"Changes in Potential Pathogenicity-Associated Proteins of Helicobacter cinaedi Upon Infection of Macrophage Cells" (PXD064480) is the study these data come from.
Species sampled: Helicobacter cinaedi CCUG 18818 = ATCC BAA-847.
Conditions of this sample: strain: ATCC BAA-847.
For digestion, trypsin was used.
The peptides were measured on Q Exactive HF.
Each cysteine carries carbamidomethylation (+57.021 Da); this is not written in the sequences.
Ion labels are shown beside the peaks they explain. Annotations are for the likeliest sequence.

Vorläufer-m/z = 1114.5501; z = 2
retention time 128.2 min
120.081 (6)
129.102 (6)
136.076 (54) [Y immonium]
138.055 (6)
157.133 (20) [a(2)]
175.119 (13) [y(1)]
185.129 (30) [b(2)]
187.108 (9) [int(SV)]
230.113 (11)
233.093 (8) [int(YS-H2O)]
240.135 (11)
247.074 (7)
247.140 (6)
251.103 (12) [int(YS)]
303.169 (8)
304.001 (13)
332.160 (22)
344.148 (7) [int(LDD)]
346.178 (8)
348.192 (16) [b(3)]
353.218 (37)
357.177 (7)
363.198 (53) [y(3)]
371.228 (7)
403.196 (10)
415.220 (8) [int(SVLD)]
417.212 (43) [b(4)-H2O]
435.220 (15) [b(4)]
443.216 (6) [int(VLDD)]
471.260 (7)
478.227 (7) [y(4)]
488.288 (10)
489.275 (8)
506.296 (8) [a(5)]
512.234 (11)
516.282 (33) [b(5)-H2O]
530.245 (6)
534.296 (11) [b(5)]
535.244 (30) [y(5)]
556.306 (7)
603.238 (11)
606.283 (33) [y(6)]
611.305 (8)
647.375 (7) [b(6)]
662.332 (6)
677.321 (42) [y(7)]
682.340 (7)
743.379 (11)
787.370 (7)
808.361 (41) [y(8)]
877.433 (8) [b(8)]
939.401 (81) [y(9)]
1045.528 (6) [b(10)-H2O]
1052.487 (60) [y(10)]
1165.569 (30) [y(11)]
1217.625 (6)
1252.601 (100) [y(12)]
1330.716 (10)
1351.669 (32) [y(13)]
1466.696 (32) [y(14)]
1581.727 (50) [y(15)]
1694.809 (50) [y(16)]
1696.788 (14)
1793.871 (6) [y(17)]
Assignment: ALYSVLDDVSLIMMAAGDSTR (confident)
PTMs: none | Monoisotopic mass: 2227.0865 Da | Explained intensity: 76% | Cleavages seen: 18 of 20 | From protein: Bifunctional enzyme IspD/IspF (ispD/ispF, A0AAI8MNK9) | Protein's organism: Helicobacter cinaedi | Precursor neutral mass: 2227.086 Da